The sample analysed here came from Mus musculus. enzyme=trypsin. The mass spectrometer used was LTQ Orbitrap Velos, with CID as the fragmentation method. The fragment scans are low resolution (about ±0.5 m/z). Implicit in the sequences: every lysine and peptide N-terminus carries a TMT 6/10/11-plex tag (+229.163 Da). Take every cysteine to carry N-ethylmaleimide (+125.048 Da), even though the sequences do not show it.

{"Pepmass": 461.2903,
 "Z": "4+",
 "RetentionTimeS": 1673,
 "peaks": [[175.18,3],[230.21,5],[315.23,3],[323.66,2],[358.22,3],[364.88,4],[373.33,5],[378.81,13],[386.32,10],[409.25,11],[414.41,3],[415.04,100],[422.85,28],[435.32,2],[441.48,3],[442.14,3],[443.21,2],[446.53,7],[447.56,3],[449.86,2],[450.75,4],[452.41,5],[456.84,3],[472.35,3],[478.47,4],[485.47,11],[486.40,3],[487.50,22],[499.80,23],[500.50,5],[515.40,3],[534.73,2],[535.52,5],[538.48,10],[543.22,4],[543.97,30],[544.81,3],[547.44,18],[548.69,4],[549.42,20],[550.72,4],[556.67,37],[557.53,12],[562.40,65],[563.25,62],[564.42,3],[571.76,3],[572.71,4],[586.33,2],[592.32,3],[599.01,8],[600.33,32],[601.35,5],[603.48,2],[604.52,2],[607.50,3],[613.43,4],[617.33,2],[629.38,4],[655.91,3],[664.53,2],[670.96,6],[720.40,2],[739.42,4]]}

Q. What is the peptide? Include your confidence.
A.
1. GVVDRLEVVNKR (prob. 0.99)

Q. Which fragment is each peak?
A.
ion	m/z
y1	175.18
b5^2	378.81
b2	386.32
y8^3	415.04
y5^2	422.85
b3	485.47
b3 M+1	486.40
y6^2	487.50
b7^2	499.80
y7^2	543.97
b8^2	549.42
b11^3	556.67
b9^2	599.01
b4	600.33
b4 M+1	601.35

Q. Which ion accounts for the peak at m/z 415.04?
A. m/z: 415.04 | Ion: y8^3 | Description: the last 8 residues (RLEVVNKR), charge 3+

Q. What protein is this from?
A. Mitochondrial inner membrane m-AAA protease component AFG3L2 (Afg3l2, Q8JZQ2), residues 182 to 193.